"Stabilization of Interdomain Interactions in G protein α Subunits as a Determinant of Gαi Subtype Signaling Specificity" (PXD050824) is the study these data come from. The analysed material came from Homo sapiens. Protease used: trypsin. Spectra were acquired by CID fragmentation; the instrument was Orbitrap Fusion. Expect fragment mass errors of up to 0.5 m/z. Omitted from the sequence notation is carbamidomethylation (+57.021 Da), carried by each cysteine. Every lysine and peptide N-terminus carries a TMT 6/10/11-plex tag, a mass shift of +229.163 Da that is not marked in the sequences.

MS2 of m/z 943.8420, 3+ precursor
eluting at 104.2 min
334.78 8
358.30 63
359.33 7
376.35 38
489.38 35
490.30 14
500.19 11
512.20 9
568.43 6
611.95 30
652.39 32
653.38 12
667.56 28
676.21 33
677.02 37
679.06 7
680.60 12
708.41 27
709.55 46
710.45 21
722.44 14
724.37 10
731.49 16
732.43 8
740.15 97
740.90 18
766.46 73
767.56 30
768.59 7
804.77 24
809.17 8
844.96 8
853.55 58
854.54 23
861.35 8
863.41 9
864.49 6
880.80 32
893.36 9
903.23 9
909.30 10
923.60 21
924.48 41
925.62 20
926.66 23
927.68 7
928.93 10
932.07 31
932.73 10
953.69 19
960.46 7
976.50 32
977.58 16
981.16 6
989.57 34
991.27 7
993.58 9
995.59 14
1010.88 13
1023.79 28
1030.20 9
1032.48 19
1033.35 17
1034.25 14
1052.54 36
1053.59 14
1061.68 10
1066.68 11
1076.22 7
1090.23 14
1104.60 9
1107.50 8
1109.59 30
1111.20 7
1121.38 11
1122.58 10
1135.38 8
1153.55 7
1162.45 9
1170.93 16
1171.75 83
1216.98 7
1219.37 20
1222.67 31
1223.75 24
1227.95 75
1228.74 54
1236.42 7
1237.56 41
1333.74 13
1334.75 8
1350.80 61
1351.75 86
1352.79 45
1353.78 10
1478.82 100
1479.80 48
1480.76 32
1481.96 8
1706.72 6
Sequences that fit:
- QPGPVTN[Deamidated]GQLQQPTTGAASGGYIK (0.70)
- QPGPVTNGQ[Deamidated]LQQPTTGAASGGYIK (0.25)
From protein: Synaptosomal-associated protein 23 (SNAP23, O00161); Protein positions: 118-141; Protein's organism: Homo sapiens; Neutral mass: 2828.504 Da
Fragment assignments, taking the likeliest candidate: 358.30 [b1 or y1-18], 376.35 [y1], 489.38 [y2], 490.30 [y2 isotope], 512.20 [b3], 652.39 [y3], 653.38 [y3 isotope], 667.56 [y12-18^2], 708.41 [b5], 709.55 [y4], 710.45 [y4 isotope], 740.15 [b12^2], 740.90 [y13^2], 766.46 [y5], 767.56 [y5 isotope], 804.77 [y14^2], 853.55 [y6], 854.54 [y6 isotope], 861.35 [y15^2], 924.48 [b7 or y7], 953.69 [y17^2 or b17^2], 995.59 [y8], 1032.48 [b19^2], 1052.54 [y9], 1053.59 [y9 isotope], 1061.68 [y19^2], 1109.59 [b9], 1111.20 [y20^2], 1153.55 [y10], 1222.67 [b10], 1223.75 [b10 isotope], 1227.95 [b23^2], 1333.74 [b11-17 or y12-18], 1350.80 [b11], 1351.75 [y12], 1352.79 [y12 isotope], 1478.82 [b12]